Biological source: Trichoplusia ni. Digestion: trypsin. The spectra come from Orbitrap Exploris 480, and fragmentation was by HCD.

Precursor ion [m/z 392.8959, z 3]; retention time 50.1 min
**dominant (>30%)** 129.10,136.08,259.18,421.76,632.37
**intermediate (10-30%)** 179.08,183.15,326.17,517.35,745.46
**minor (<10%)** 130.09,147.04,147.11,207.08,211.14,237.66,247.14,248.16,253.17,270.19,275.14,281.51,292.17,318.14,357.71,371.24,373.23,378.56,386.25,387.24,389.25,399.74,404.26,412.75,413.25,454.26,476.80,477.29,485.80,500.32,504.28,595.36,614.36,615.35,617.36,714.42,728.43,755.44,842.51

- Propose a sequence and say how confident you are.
  [+43.0058]-YKPLDLRTK
Confidence: strong

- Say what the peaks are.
  y1-H2O (129.10), y7++ (421.76), y4++ (259.18), y5 (632.37), imm Y (136.08), y6 (745.46), internal-PL-CO (183.15), y4 (517.35), a1 (179.08), internal-PLD (326.17), y8++ (485.80), y7 (842.51), internal-PL (211.14), y3 (404.26), b2-NH3 (318.14), y5-H2O (614.36), y7-H2O++ (412.75), y6++ (373.23), y8-NH3++ (477.29), internal-KPLD (454.26), y5-NH3 (615.35), y7-NH3++ (413.25), y1-NH3 (130.09), y8-H2O++ (476.80), internal-LR (270.19), y2 (248.16), y1 (147.11), y3-H2O (386.25), b1 (207.08), y3-NH3 (387.24), y6-NH3 (728.43), internal-PLDLR (595.36), y7+++ (281.51), internal-LRT (371.24), y4-NH3 (500.32)